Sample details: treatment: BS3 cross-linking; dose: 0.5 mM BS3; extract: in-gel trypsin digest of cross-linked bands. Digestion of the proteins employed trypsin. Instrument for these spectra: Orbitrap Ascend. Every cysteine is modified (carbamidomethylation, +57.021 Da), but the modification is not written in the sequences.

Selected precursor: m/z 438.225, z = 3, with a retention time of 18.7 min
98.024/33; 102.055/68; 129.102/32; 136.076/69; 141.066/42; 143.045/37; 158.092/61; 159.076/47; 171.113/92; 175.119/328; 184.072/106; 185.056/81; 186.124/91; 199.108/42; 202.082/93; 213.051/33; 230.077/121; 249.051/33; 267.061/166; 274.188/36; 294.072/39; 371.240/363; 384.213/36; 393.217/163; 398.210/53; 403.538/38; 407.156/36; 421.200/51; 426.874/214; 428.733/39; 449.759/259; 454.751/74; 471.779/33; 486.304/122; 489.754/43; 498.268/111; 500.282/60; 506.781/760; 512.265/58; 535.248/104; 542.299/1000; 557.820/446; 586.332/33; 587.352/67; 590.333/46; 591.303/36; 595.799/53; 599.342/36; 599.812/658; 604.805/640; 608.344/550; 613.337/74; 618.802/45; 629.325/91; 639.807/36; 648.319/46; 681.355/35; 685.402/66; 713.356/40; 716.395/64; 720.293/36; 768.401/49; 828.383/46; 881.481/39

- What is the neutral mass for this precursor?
  Take the m/z, subtract 1.00728, multiply what remains by 3, and you get 1311.653 Da.

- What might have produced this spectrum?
  NDANIREEPVR (confident, 99%)

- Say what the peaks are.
  102.055: immonium E, 158.092: y1-NH3, 175.119: y1, 186.124: y3++, 202.082: a2, 213.051: b2-NH3, 230.077: b2, 274.188: y2, 371.240: y3, 384.213: y6-H2O++, 393.217: y6++, 449.759: y7++, 498.268: y8-NH3++, 500.282: y4, 506.781: y8++, 542.299: y9++, 591.303: y10-NH3++, 599.812: y10++, 629.325: y5, 768.401: y6-NH3, 881.481: y7-NH3

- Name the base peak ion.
  That peak, m/z 542.299, is y9++: the last 9 residues (ANIREEPVR), charge 2+.

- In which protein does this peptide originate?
  Condensin complex subunit 1 (dpy-28, Q9U2M1), residues 1061 to 1071.

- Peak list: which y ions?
  y1, y2, y3, y4, y5, y6, y7, y8, y9 and y10.

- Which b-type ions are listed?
  b2.